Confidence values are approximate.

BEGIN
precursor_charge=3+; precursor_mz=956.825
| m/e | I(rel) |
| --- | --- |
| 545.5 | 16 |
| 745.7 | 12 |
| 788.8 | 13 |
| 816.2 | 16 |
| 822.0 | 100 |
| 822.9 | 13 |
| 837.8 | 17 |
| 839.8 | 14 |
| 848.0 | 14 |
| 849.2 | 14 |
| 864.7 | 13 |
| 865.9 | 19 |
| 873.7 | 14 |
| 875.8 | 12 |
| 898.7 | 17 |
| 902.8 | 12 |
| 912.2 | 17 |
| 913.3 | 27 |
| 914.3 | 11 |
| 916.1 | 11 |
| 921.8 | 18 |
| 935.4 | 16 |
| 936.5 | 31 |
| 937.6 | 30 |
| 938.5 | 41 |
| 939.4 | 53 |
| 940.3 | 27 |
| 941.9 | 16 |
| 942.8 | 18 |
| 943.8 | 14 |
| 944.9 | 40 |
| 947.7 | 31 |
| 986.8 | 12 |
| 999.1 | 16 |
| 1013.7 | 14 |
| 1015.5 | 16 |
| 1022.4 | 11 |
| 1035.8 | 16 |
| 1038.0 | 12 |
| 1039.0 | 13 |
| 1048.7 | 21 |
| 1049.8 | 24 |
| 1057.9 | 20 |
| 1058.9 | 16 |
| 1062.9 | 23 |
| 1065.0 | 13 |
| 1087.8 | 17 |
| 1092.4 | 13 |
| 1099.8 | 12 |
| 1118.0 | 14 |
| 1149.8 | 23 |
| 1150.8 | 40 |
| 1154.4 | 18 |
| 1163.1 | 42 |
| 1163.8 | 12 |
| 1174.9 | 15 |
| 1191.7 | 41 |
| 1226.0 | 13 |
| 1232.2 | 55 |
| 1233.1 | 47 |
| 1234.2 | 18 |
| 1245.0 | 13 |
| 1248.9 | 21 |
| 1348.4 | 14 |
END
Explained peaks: y5 = 545.5, y18²⁺ = 944.9, b16²⁺ = 848.0, b18²⁺ = 941.9
Likeliest peptide: SRPPAEM[Oxidation]PVASPETVEGMLQSLGSLLR
Certainty: high, 85%
Also possible: SRPPAEMPVASPETVEGM[Oxidation]LQSLGSLLR [very low, 5%]
The peaks do not settle the modification site.
Modifications: oxidation on M7
Molecular formula: C122H206N34O41S2
Calculated monoisotopic mass: 2867.4521 Da
Matched intensity: 6%
Backbone bonds with an ion: 4 of 26
Neutral mass: 2867.453 Da
Order not shown by the fragments: S1-V9, A10-E16, G17-M18, L19-L22, G23-R27

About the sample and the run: Species: Selaginella moellendorffii. Co-fractionation mass spectrometry of a native protein extract from the spike moss Selaginella moellendorffii to discover conserved protein complexes. One extract from green tissue was separated by size exclusion chromatography and by a triple-column ion exchange series, and each fraction was analysed by LC-MS/MS. Sample conditions: run type: fraction series; material: green tissue; extract: native protein extract, size exclusion chromatography; fraction: SEC fraction 04. Enzyme used for proteolysis: trypsin. Instrument for these spectra: Orbitrap Fusion Lumos. Low-resolution MS/MS; allow 0.5 m/z on fragment masses.